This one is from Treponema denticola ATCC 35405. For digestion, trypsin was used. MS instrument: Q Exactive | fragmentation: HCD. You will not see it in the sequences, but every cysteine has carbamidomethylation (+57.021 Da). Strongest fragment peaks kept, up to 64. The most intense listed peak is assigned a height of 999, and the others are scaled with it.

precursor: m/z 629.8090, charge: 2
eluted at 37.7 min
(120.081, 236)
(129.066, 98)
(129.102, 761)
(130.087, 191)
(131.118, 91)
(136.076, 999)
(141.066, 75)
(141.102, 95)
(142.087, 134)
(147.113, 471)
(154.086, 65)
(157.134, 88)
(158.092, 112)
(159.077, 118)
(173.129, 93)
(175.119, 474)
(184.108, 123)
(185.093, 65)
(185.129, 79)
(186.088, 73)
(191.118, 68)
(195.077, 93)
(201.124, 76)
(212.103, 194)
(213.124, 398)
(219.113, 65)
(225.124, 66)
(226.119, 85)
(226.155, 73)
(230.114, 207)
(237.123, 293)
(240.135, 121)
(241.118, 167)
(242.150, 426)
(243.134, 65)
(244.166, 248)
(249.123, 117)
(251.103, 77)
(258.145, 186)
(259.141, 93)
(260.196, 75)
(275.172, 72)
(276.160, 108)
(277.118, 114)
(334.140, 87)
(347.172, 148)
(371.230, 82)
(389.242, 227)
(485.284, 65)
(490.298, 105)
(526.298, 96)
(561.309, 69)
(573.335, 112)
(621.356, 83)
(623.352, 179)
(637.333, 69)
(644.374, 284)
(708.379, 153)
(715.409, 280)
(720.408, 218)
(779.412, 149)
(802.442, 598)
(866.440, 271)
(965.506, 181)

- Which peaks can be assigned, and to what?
  175.119  y1 +R
490.298  y4 +TLT
637.333  y5 +M(ox)
708.379  y6 +A
779.412  y7 +A
866.440  y8 +S
129.066  b2 +AG
230.114  b3 +T
158.092  y1-NH3
259.141  y2-NH3
573.335  y5-CH4SO
644.374  y6-CH4SO
715.409  y7-CH4SO
802.442  y8-CH4SO
965.506  y9-CH4SO
212.103  b3-H2O
136.076  immonium Y

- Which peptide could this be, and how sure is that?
  AGTYSAAM(ox)TLTR
Confidence: high, 99%

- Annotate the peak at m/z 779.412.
  That peak, m/z 779.412, is y7: the last 7 residues (AAMTLTR), charge 1+.